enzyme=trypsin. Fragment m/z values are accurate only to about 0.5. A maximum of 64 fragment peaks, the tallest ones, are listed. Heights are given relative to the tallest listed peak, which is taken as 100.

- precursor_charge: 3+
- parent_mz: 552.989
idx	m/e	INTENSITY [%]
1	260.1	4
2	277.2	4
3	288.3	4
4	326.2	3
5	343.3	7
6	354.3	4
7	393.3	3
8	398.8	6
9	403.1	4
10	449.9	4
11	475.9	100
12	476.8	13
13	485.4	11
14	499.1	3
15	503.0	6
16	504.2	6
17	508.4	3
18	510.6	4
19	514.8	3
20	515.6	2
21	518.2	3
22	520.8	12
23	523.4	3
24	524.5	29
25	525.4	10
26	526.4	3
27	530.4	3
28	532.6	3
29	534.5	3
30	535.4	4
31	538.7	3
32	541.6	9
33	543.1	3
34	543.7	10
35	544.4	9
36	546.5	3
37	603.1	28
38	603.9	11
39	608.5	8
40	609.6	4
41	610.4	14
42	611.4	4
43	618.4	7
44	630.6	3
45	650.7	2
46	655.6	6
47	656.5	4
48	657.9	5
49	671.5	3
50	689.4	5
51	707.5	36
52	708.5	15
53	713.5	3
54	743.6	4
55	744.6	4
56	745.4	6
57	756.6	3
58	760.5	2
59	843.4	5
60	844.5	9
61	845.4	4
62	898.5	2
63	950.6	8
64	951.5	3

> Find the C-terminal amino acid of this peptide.
The residue is arginine (R).

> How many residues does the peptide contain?
Residues: 16.

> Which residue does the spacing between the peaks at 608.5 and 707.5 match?
For a gap of 99.0, the match is valine (V), with residue mass 99.1.

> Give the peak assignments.
  326.2 y3-NH3
  343.3 y3
  475.9 y9^2
  524.5 b10^2
  535.4 y5-H2O
  608.5 b6
  610.4 y6
  611.4 y6 iso1
  707.5 b7
  708.5 b7 iso1
  844.5 b9-NH3
  845.4 b9-NH3 iso1
  950.6 y9
  951.5 y9 iso1

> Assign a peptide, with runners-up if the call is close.
KVSPPVVPGWGPLPAR
Probability correct: 99%

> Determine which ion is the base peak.
The ion y9^2 accounts for m/z 475.9: the last 9 residues (PGWGPLPAR), charge 2+.

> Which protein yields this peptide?
Peptidase M11 gametolysin domain-containing protein (CHLRE_03g144564v5, A8J363), residues 606 to 621.